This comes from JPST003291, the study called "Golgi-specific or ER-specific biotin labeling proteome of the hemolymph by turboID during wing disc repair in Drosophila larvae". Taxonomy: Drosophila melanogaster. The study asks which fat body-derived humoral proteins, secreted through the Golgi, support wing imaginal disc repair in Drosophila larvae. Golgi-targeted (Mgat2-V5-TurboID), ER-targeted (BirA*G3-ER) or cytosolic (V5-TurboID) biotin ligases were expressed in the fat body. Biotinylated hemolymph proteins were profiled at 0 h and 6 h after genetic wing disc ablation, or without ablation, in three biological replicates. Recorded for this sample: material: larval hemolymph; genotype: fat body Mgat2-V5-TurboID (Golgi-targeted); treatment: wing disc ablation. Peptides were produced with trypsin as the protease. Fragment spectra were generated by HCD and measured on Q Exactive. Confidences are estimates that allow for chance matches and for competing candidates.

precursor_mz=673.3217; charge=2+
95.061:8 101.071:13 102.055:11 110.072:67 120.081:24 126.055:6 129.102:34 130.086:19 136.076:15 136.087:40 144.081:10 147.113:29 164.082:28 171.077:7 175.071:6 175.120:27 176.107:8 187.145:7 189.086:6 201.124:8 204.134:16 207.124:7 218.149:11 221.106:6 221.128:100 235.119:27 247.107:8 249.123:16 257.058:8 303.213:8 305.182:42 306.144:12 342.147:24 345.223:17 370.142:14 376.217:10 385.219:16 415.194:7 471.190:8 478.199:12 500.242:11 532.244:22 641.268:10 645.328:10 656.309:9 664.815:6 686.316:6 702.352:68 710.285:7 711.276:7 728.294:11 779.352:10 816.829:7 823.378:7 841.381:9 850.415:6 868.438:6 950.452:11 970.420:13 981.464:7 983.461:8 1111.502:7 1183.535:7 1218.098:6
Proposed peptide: (+26)-HAQDYSLEASAK 85%
Mass error: -1.6 ppm
Intensity explained: 46%
Bonds covered: 11 of 11
Source protein: Apolipophorins (apolpp, Q9V496)
Position in protein: 1296-1307
Protein's organism: Drosophila melanogaster
Order not shown by the fragments: none
Fragment annotation: 101.071: imm(Q) | 102.055: imm(E) | 110.072: imm(H) | 129.102: y1-H2O | 130.086: y1-NH3 | 136.076: imm(Y) | 136.087: a1 | 147.113: y1 | 164.082: b1 | 201.124: y2-NH3 | 207.124: a2 | 218.149: y2 | 235.119: b2 | 305.182: y3 | 376.217: y4 | 478.199: b4 | 641.268: b5 | 664.815: precursor-NH3 2+ | 710.285: b6-H2O | 711.276: b6-NH3 | 728.294: b6 | 823.378: b7-H2O | 841.381: b7 | 850.415: y8-H2O | 868.438: y8 | 970.420: b8 | 983.461: y9